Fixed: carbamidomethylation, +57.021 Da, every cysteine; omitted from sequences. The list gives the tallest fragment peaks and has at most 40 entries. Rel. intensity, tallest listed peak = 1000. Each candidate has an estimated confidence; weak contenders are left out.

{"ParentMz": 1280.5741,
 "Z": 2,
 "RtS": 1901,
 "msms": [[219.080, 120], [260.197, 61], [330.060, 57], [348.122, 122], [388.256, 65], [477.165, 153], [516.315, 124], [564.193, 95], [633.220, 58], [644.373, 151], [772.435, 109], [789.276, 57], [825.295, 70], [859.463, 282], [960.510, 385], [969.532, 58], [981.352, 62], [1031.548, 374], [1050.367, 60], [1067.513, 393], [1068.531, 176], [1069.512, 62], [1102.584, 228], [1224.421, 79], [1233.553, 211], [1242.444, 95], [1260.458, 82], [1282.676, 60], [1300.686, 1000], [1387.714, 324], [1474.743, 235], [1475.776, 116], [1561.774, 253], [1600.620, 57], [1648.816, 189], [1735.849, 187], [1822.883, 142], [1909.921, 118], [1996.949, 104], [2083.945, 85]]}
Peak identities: 260.197: y2 | 388.256: y3 | 516.315: y4 | 644.373: y5 | 772.435: y6 | 859.463: y7 | 960.510: y8 | 1031.548: y9 | 1102.584: y10 | 1300.686: y12 | 1387.714: y13 | 1474.743: y14 | 1561.774: y15 | 1648.816: y16 | 1735.849: y17 | 1822.883: y18 | 1909.921: y19 | 1996.949: y20 | 219.080: b2 | 348.122: b3 | 477.165: b4 | 564.193: b5 | 825.295: b8 | 1260.458: b13 | 1600.620: b17 | 1282.676: y12-H2O | 633.220: b6-H2O | 981.352: b10-H2O | 1242.444: b13-H2O
Possible peptides:
- M(+15.99)AEESSSSSSSSSPTAATSQQQQLK (high, 99%)
Modifications: oxidation on M1
Monoisotopic mass: 2559.1242 Da
Precursor error: +3.7 ppm
Explained intensity: 80%
Species: Homo sapiens
Observed mass: 2559.134 Da

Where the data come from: Biological source: Homo sapiens. Conditions of this sample: run type: fraction series; material: cell lysate tryptic digest; method: 2D SCX-RP UHPLC-MS/MS, short gradients; fraction: SCX flow-through. The digest was prepared with trypsin. Dissociation method: HCD.